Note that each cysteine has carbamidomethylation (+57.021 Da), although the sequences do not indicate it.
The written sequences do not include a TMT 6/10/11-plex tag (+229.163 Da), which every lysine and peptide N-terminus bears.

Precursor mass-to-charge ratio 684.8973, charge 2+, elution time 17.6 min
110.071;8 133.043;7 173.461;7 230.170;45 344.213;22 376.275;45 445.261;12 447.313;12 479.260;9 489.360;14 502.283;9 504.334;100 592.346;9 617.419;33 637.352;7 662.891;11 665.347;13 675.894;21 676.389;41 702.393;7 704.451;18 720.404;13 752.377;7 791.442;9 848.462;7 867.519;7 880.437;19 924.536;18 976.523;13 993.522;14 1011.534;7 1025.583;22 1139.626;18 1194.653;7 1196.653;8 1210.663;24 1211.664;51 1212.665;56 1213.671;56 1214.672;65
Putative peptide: NTGYSQLK (very strong, 99%)
Modified residues: only the fixed ones
Formula: C55[13C]8H103N13[15N]2O18
Calculated mass: 1367.7815 Da
Precursor error: -1.0 ppm
Intensity explained: 42%
Bonds covered: 7 of 7
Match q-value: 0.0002
Protein match: Coiled-coil domain-containing protein 200 (CCDC200, A0A1B0GVQ3)
Location: 153-160
Assignments:
110.071;8[unassigned] 133.043;7[unassigned] 173.461;7[unassigned] 230.170;45[whole tag] 344.213;22[b(1)] 376.275;45[y(1)] 445.261;12[b(2)] 447.313;12[unassigned] 479.260;9[unassigned] 489.360;14[y(2)] 502.283;9[b(3)] 504.334;100[unassigned] 592.346;9[unassigned] 617.419;33[y(3)] 637.352;7[a(4)] 662.891;11[unassigned] 665.347;13[b(4)] 675.894;21[precursor-H2O(2+)] 676.389;41[precursor-NH3(2+)] 702.393;7[unassigned] 704.451;18[y(4)] 720.404;13[unassigned] 752.377;7[b(5)] 791.442;9[unassigned] 848.462;7[unassigned] 867.519;7[y(5)] 880.437;19[b(6)] 924.536;18[y(6)] 976.523;13[unassigned] 993.522;14[b(7)] 1011.534;7[unassigned] 1025.583;22[y(7)] 1139.626;18[unassigned] 1194.653;7[unassigned] 1196.653;8[unassigned] 1210.663;24[unassigned] 1211.664;51[unassigned] 1212.665;56[unassigned] 1213.671;56[unassigned] 1214.672;65[unassigned]

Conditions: Species sampled: Homo sapiens. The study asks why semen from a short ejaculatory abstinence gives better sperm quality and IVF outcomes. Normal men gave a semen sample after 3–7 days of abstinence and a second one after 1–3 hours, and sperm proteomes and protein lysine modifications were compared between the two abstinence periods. The sample: material: sperm from semen; clinical group: normal. Digestion was done with trypsin. For these measurements the instrument was Orbitrap Fusion and fragmentation was done by HCD.